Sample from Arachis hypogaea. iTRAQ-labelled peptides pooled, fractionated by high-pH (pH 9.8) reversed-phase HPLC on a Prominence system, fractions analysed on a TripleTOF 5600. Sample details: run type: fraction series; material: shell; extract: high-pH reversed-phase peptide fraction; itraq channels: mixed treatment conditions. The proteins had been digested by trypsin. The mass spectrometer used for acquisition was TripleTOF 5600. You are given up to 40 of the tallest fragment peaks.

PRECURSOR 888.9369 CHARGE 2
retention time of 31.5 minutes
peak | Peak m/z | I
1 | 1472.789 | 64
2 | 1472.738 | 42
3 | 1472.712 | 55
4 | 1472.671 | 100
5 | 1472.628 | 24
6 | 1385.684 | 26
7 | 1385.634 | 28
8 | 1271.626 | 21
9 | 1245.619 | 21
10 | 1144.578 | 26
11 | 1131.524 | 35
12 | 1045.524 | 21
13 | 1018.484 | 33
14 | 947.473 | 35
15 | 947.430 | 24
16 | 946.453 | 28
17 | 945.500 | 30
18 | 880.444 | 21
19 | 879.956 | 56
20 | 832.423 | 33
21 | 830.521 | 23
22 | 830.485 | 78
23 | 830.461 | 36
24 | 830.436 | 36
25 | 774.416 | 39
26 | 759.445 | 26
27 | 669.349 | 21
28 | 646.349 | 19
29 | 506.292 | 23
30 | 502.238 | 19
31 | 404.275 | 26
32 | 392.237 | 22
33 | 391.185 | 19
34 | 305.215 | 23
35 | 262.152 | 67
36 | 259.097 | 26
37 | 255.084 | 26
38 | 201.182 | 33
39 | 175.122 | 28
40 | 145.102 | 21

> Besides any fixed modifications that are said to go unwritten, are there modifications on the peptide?
Yes, specifically an iTRAQ 8-plex tag on the N-terminus.

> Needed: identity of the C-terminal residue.
Arginine, i.e. R.

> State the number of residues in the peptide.
Residue count: 13.

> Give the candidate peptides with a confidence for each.
[iTRAQ8plex]-SNYYDALLAAESR [0.99]

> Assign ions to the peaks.
mz,ion
175.122,y1
262.152,y2
305.215,tag ion
392.237,b1
506.292,b2
646.349,y6
669.349,b3
759.445,y7
830.461,y8
832.423,b4
879.956,precursor-18^2
880.444,precursor-17^2
945.500,y9
947.430,b5
1018.484,b6
1271.626,y11
1385.684,y12